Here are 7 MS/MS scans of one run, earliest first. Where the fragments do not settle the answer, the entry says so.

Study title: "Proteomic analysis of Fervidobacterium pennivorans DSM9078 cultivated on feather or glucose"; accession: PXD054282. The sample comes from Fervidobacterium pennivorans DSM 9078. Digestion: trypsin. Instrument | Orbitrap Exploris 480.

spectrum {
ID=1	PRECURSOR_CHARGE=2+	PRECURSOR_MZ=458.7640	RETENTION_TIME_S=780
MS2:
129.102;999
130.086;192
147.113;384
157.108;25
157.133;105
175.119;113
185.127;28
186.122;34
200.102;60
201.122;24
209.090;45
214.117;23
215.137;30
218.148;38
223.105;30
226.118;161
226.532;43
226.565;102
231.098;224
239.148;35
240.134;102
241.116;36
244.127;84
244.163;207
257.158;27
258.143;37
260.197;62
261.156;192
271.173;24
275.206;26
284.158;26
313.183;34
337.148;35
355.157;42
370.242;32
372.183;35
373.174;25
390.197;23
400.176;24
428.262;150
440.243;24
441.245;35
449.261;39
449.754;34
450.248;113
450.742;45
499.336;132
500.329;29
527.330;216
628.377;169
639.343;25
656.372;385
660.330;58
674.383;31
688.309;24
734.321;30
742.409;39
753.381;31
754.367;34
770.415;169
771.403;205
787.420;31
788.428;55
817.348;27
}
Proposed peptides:
1. RVTAVENK (confidence 0.65)
Measured neutral mass: 915.513 Da
Identified fragments: y1-H2O at 129.102 | b6 at 656.372 | y1 at 147.113 | b5 at 527.330 | y1-NH3 at 130.086 | y2 at 261.156 | a6 at 628.377 | b7 at 770.415 | b4 at 428.262 | a5 at 499.336 | precursor-NH3++ at 450.248 | y2-NH3 at 244.127 | y7-H2O at 742.409 | b2-NH3 at 239.148 | precursor-H2O++ at 449.754 | b7-NH3 at 753.381 | b6-NH3 at 639.343 | y3-NH3 at 373.174 | y3 at 390.197

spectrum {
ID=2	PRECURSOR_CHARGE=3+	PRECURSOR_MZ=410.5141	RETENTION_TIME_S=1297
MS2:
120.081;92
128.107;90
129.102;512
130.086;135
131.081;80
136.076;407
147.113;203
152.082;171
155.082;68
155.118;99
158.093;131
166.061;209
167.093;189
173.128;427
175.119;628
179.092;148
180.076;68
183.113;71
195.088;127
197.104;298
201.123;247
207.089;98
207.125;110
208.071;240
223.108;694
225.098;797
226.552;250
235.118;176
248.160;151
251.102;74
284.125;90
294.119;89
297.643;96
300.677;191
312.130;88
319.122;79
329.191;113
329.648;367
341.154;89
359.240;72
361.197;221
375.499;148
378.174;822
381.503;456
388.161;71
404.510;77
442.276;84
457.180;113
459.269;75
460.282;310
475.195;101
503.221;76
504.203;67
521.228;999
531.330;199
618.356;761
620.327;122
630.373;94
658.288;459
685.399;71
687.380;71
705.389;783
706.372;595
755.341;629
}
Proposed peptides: none found
Measured neutral mass: 1228.520 Da

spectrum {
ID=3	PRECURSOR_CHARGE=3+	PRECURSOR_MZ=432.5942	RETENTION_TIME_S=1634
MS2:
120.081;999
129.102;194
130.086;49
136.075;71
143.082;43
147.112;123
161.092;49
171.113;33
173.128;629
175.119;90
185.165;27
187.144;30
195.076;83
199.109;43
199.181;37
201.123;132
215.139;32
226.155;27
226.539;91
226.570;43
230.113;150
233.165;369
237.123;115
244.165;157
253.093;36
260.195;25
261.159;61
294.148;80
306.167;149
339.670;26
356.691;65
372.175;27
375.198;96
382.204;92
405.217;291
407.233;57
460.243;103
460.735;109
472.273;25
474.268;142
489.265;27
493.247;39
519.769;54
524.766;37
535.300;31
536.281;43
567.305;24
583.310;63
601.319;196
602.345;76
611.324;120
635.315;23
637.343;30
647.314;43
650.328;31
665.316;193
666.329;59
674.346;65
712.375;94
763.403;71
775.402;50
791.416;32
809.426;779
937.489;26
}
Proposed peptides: not identified
Measured neutral mass: 1294.761 Da
Some peaks fit a peptide that may have been co-isolated: FLTQPTHVAER (3+), giving y1 at 175.119 | b2 at 261.159 | y3 at 375.198 | y4 at 474.268 | y5 at 611.324 | y6 at 712.375 | y7 at 809.426 | y8 at 937.489

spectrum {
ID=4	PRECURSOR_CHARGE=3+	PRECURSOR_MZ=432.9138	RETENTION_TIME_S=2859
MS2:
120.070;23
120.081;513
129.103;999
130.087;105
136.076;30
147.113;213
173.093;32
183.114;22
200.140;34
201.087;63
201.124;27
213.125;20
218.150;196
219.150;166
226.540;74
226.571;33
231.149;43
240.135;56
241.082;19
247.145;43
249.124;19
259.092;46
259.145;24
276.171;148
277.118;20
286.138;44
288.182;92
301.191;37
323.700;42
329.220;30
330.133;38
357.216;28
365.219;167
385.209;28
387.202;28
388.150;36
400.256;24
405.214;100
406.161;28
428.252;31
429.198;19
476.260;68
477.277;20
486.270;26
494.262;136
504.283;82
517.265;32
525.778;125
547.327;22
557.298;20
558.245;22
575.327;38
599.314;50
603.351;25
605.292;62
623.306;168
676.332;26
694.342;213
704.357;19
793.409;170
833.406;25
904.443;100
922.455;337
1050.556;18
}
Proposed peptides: unknown
Measured neutral mass: 1295.720 Da
Some peaks fit a peptide that may have been co-isolated: VFKEVAEEFAK (3+), giving y1 at 147.113 | y2 at 218.150 | b2 at 247.145 | y3 at 365.219 | y4 at 494.262 | b4 at 504.283 | b5 at 603.351 | y5 at 623.306 | y6 at 694.342 | y7 at 793.409 | y8 at 922.455

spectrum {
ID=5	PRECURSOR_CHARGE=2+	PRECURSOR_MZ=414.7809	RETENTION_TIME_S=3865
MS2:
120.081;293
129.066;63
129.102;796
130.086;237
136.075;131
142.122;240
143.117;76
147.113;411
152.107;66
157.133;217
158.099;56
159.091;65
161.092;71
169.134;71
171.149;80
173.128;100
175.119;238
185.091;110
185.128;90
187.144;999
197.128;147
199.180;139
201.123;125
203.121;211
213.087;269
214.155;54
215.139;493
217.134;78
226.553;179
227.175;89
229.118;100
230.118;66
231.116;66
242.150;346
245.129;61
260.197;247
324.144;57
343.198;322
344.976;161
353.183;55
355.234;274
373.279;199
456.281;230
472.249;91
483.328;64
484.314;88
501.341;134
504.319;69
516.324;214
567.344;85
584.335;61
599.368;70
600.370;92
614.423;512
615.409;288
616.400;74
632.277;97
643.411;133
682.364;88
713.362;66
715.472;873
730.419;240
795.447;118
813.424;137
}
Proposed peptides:
1. ITLQLLK (confidence 0.98)
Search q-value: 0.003; Measured neutral mass: 827.547 Da
Identified fragments: a2 at 187.144 | y6 at 715.472 | y1-H2O at 129.102 | y5 at 614.423 | b2 at 215.139 | y1 at 147.113 | int TLQ at 343.198 | int LQL at 355.234 | y2 at 260.197 | y1-NH3 at 130.086 | b4 at 456.281 | y3 at 373.279 | b2-H2O at 197.128 | y4 at 501.341 | y4-NH3 at 484.314 | y4-H2O at 483.328

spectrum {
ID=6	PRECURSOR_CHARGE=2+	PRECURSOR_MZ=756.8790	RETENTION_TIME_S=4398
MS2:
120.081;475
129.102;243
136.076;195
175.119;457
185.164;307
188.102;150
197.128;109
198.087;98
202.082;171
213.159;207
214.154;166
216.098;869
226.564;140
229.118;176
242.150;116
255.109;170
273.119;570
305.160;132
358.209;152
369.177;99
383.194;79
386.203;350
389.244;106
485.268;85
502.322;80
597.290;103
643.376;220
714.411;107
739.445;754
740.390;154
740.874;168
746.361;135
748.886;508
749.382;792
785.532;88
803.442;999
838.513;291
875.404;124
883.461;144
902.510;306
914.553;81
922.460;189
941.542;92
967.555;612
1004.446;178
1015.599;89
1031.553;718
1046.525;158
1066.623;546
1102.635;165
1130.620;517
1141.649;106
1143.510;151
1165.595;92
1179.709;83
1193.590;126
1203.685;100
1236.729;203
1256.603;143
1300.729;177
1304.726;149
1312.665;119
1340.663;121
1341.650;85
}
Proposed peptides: unknown
Measured neutral mass: 1511.743 Da

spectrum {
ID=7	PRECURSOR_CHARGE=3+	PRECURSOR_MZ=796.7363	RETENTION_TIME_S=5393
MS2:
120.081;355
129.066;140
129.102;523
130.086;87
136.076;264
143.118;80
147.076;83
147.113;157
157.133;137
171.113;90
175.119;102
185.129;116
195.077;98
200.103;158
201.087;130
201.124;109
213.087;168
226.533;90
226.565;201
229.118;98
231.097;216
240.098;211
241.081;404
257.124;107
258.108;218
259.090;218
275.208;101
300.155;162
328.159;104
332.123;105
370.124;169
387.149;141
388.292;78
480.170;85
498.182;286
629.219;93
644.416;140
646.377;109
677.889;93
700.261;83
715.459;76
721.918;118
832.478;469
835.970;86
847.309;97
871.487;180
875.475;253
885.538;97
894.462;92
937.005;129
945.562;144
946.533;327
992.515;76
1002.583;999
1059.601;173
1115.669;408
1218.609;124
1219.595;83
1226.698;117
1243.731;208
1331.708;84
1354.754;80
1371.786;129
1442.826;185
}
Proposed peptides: none found
Measured neutral mass: 2387.187 Da